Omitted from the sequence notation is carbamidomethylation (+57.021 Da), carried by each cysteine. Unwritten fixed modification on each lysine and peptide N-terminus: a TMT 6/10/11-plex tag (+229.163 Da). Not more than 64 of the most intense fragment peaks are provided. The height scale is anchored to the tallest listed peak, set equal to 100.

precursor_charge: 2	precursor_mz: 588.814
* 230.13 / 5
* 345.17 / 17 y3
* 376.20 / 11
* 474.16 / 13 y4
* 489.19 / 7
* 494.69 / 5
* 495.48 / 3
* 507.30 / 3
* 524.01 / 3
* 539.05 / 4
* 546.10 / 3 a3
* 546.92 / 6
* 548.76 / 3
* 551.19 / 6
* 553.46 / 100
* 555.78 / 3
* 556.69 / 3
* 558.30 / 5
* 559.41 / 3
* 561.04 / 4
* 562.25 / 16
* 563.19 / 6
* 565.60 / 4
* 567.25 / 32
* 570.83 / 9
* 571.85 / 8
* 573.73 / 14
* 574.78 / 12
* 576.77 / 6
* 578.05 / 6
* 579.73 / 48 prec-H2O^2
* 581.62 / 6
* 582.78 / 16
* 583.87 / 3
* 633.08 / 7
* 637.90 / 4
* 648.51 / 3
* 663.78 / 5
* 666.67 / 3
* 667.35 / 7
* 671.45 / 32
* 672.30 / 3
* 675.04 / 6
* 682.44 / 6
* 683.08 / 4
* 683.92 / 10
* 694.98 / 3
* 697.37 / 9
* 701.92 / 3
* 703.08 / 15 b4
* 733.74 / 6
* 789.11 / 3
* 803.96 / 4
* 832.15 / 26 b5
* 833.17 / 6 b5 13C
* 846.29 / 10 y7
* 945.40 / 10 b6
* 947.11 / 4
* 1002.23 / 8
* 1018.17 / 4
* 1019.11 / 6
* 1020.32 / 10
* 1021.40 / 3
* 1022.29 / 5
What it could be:
#1 TGWEELGR - 99%
Formula: C49[13C]4H82N13[15N]O16
Share of listed intensity explained: 24%
Source protein: Spectrin beta chain (Sptbn2, Q68FG2)
Residues: 1152-1159
Peptide ends: one end was not made by the enzyme
Residues whose order the peaks leave open: G2-E4, G7-R8

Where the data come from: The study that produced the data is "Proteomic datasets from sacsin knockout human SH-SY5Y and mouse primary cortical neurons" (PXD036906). The sample was sourced from Mus musculus. enzyme=trypsin. Peptide fragmentation: CID. Low-resolution MS/MS; allow 0.5 m/z on fragment masses.